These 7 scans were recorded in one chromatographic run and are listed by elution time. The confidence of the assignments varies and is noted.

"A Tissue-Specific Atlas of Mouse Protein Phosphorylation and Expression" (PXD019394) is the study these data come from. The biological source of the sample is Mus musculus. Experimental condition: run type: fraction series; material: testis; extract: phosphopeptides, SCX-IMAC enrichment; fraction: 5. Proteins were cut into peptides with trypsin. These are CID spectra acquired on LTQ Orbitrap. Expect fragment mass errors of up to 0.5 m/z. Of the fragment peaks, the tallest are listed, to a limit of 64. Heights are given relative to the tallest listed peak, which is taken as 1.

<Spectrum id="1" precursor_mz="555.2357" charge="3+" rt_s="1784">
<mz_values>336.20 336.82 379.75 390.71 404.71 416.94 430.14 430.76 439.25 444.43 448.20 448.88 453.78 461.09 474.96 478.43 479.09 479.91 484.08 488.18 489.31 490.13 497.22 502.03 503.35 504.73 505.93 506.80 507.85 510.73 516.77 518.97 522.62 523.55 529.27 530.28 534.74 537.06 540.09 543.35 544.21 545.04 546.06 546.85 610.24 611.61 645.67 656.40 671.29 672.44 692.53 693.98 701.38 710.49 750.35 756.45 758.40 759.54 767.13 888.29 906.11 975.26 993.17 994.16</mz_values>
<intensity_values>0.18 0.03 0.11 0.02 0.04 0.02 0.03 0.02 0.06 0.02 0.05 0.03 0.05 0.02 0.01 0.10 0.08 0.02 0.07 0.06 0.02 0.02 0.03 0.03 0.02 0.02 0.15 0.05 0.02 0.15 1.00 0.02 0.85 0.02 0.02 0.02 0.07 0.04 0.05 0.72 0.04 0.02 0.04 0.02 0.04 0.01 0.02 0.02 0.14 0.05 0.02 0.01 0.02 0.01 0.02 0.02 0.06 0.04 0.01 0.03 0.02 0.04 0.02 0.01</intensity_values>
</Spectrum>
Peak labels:
| m/z | ion |
|---|---|
| 671.29 | y6 |
| 336.20 | y6++ |
| 758.40 | y7 +S |
| 379.75 | y7++ |
| 430.14 | y8++ +T |
| 478.43 | y9++ +P |
| 484.08 | b4 |
| 453.78 | b8++ |
| 993.17 | b9 +S |
| 404.71 | b8-H3PO4++ |
| 975.26 | b9-H2O |
| 448.20 | b9-H3PO4++ |
| 645.67 | b13-H3PO4++ |
| 522.62 | precursor-H3PO4+++ |
| 672.44 | y6 isotope |
| 759.54 | y7 isotope |
| 994.16 | b9 isotope |
Peptide call: KS(+79.97)STGS(+79.97)PTSPINAEK - 45% / KSS(+79.97)TGS(+79.97)PTSPINAEK - 35% / KSST(+79.97)GS(+79.97)PTSPINAEK - 10%

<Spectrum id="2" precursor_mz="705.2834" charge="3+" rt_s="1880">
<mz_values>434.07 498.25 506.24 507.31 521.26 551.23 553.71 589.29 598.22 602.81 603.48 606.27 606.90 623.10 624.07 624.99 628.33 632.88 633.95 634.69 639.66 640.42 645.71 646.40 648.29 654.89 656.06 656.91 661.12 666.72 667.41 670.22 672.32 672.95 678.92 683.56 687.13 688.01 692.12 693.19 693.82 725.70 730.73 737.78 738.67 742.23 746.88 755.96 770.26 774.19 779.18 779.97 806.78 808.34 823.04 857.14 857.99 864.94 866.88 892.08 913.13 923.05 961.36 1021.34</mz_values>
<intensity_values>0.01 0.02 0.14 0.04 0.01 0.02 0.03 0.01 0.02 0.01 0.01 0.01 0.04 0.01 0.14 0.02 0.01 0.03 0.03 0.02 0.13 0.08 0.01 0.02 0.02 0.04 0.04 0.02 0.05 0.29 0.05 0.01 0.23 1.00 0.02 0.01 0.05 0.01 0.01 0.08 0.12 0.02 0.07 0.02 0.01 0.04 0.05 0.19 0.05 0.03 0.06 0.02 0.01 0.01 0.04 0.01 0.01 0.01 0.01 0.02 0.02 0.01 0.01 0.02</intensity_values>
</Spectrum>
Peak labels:
| m/z | ion |
|---|---|
| 506.24 | y4 |
| 770.26 | y6 +PS(+79.97) |
| 779.18 | y12++ |
| 823.04 | y13++ +S |
| 639.66 | y16+++ +PSS |
| 498.25 | y8-H3PO4++ |
| 624.07 | b12-H3PO4++ |
| 755.96 | b14-H3PO4++ |
| 672.32 | y6-H3PO4 or b13-H3PO4++ |
| 507.31 | y4 isotope |
Peptide call: (-17.03)-QSPSSSPTHERS(+79.97)PS(+79.97)PSFR - 85% / (-17.03)-QSPSSSPT(+79.97)HERSPS(+79.97)PSFR - 5%
Chemical formula: C82H126N26O36P2
Theoretical neutral mass: 2112.8303 Da
Precursor mass error: -0.9 ppm
Bonds covered: 5 of 17
Source protein: Choline-phosphate cytidylyltransferase A (Pcyt1a, P49586)
Residues the ladder does not order: Q1-S2, P3-S5, P7-S12, P13-S14, P15-R18

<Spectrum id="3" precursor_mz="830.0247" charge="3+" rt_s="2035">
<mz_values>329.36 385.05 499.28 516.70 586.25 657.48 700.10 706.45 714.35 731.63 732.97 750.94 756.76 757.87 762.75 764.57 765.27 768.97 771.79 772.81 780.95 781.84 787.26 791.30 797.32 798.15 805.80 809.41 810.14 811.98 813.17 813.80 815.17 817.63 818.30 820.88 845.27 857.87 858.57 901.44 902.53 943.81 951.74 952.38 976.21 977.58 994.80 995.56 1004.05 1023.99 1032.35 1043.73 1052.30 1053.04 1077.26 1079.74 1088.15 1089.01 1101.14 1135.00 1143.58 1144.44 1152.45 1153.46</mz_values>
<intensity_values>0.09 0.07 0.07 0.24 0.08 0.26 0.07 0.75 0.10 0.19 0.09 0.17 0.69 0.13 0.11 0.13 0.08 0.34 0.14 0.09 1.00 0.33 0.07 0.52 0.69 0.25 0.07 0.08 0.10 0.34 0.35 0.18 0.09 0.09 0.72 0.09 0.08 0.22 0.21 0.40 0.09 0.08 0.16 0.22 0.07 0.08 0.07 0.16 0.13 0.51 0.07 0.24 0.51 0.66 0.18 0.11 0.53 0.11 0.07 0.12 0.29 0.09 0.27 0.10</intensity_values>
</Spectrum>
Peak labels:
| m/z | ion |
|---|---|
| 329.36 | y5++ |
| 1032.35 | y8 +PPT(+79.97) |
| 516.70 | y8++ |
| 706.45 | y11++ +PDS(+79.97) |
| 756.76 | y12++ +T |
| 857.87 | y14++ +AM |
| 901.44 | y15++ +S |
| 952.38 | y16++ +T |
| 995.56 | y17++ +S |
| 1023.99 | y18++ +G |
| 1052.30 | y19++ +G |
| 1088.15 | y20++ +A |
| 1152.45 | y21++ +E |
| 385.05 | b4 |
| 499.28 | b6 +GG |
| 586.25 | b7 +S |
| 845.27 | b10 +TSA |
| 976.21 | b11 +M |
| 657.48 | y5 or y11-H3PO4++ |
| 797.32 | precursor-H3PO4+++ |
Peptide call: ALEAGGSTSAMTPDS(+79.97)PPT(+79.97)PTQRR - 85% / ALEAGGSTSAMTPDS(+79.97)PPTPT(+79.97)QRR - 10%
Chemical formula: C95H160N30O42P2S
Theoretical neutral mass: 2487.0502 Da
Precursor mass error: +0.8 ppm
Bonds covered: 13 of 22
Source protein: Interferon gamma receptor 1 (Ifngr1, P15261)
Residues the ladder does not order: A1-L2, P13-S15, P16-T18, P19-R23

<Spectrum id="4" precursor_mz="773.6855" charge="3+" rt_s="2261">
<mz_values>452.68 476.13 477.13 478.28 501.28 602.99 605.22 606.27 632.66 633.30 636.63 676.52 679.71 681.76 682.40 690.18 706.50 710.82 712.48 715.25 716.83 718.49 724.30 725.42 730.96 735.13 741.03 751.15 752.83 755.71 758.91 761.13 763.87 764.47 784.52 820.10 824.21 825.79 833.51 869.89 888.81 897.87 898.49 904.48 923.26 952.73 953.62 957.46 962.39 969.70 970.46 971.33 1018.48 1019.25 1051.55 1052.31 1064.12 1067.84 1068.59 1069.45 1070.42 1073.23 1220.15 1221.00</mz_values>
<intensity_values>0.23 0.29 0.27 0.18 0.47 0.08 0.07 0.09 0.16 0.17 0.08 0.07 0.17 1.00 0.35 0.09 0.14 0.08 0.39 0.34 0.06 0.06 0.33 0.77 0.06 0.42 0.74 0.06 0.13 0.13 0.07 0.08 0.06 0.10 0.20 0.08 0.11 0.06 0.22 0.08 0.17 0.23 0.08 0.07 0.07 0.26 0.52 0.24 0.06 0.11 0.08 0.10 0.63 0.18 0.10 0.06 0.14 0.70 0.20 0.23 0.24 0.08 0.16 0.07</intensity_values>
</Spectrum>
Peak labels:
| m/z | ion |
|---|---|
| 904.48 | y7 |
| 501.28 | y8++ +P |
| 633.30 | y10++ +PS(+79.97) |
| 681.76 | y11++ +P |
| 725.42 | y12++ +S |
| 833.51 | y14++ +SE |
| 897.87 | y15++ +E |
| 1018.48 | y17++ +IQ |
| 1067.84 | y18++ +V |
| 712.48 | y18+++ |
| 957.46 | b9 |
| 1073.23 | b19++ |
| 1070.42 | y9-H3PO4 |
| 676.52 | y12-H3PO4++ |
| 784.52 | y14-H3PO4++ |
| 969.70 | y17-H3PO4++ |
| 1064.12 | b19-H2O++ |
| 452.68 | y7++ or y8-H3PO4++ |
| 741.03 | precursor-H3PO4+++ |
Peptide call: ALVIQESESPPS(+79.97)PPPS(+79.97)PDRR - 99%
Chemical formula: C93H153N27O38P2
Theoretical neutral mass: 2318.0345 Da
Precursor mass error: +0.1 ppm
Bonds covered: 10 of 19
Source protein: Euchromatic histone lysine N-methyltransferase 2 (Ehmt2, A2CG77)
Residues the ladder does not order: A1-L2, I4-Q5, S7-E8, P11-S12, P14-R19

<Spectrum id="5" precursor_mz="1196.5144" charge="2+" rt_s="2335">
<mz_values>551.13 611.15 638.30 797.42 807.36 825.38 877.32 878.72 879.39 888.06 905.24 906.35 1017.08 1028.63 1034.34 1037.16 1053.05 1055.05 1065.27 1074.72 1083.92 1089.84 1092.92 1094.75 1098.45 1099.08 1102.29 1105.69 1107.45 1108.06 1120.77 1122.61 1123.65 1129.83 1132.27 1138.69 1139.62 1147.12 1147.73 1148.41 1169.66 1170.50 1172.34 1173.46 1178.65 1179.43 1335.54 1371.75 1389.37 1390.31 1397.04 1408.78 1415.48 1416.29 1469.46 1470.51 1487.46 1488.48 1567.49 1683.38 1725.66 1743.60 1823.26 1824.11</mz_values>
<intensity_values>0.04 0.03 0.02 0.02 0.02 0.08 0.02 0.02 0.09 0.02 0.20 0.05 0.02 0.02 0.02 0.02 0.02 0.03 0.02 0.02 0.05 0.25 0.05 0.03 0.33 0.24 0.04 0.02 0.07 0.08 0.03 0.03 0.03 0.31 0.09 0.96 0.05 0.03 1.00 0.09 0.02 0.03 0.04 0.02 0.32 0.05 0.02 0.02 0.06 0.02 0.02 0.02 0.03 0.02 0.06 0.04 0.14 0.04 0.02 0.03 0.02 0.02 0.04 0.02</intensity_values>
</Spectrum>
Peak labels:
| m/z | ion |
|---|---|
| 551.13 | y5 |
| 638.30 | y6 +S |
| 879.39 | y9 +PSG |
| 1487.46 | y15 |
| 1083.92 | y20++ |
| 905.24 | b8 |
| 1172.34 | b11 +PGL |
| 1122.61 | y12-H3PO4 |
| 1469.46 | y15-H2O |
| 611.15 | b6-H3PO4 |
| 807.36 | b8-H3PO4 |
| 1415.48 | b14-H3PO4 |
| 1743.60 | b18-H3PO4 |
| 1132.27 | y22-H2O++ or y22-NH3++ |
| 1147.73 | precursor-H3PO4++ |
| 906.35 | b8 isotope |
| 1173.46 | b11 isotope |
| 1416.29 | b14-H3PO4 isotope |
Peptide call: (-17.03)-QGGRC(+57.02)S(+79.97)PVPGLSSS(+79.97)PSGSPLHGK - 45% / (-17.03)-QGGRC(+57.02)S(+79.97)PVPGLS(+79.97)SSPSGSPLHGK - 10% / (-17.03)-QGGRC(+57.02)SPVPGLSS(+79.97)S(+79.97)PSGSPLHGK - 10% / (-17.03)-QGGRC(+57.02)S(+79.97)PVPGLSS(+79.97)SPSGSPLHGK - 10%

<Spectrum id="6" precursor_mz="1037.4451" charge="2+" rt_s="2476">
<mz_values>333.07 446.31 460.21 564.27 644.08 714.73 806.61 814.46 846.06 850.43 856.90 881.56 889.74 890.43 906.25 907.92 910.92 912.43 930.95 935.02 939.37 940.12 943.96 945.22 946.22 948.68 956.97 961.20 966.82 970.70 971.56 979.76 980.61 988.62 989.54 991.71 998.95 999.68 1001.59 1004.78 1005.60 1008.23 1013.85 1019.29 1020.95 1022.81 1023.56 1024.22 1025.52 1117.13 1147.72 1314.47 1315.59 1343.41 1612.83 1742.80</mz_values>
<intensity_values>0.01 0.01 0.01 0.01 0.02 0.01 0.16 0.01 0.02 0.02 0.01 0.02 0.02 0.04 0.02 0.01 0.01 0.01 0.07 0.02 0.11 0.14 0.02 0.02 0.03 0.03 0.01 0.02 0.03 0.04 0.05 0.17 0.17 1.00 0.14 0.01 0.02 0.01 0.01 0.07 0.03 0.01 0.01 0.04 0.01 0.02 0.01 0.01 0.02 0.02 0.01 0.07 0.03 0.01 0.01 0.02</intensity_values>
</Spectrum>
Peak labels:
| m/z | ion |
|---|---|
| 1314.47 | y11 |
| 806.61 | y14++ +PSI |
| 889.74 | y15++ +S(+79.97) |
| 1742.80 | b15-H3PO4 |
| 988.62 | precursor-H3PO4++ |
| 1315.59 | y11 isotope |
Peptide call: S(+79.97)QS(+79.97)PSISHC(+57.02)QVEQLVSK - 80% / S(+79.97)QSPS(+79.97)ISHC(+57.02)QVEQLVSK - 5%
Source protein: HORMA domain-containing protein 1 (Hormad1, Q9D5T7)

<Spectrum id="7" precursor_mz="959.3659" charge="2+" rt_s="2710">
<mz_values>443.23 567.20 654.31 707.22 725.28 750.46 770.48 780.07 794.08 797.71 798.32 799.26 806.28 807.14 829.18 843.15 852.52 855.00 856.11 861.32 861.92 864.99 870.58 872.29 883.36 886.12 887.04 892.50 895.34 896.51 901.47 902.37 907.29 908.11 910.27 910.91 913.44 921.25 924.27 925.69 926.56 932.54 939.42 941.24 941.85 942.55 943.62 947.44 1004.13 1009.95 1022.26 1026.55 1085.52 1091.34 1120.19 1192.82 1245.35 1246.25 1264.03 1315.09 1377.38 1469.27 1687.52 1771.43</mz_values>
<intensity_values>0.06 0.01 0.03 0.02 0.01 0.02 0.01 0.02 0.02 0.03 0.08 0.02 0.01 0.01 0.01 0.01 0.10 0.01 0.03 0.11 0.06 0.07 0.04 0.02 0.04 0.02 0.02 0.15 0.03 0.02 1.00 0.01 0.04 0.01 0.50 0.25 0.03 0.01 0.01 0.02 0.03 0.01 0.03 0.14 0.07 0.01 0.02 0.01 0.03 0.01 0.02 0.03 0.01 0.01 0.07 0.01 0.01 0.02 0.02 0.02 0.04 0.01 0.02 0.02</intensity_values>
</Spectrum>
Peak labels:
| m/z | ion |
|---|---|
| 654.31 | y5 |
| 798.32 | y7 +GS |
| 913.44 | y8 +D |
| 1026.55 | y9 +L |
| 1377.38 | y12 +PSS(+79.97) |
| 852.52 | y14++ +C(+57.02)S(+79.97) |
| 892.50 | b7 |
| 1120.19 | b9 +LD |
| 1771.43 | b15 |
| 895.34 | y8-H2O |
| 443.23 | b4-H3PO4 |
| 907.29 | b8-H3PO4 |
| 1022.26 | b9-H3PO4 |
| 1246.25 | b11-H2O |
| 910.27 | precursor-H3PO4++ |
| 799.26 | y7 isotope |
| 908.11 | b8-H3PO4 isotope |
Peptide call: RGC(+57.02)S(+79.97)PSS(+79.97)LDGSSSFWK - 65% / RGC(+57.02)S(+79.97)PS(+79.97)SLDGSSSFWK - 35%
Source protein: Protein TASOR 2 (Tasor2, Q5DTT3)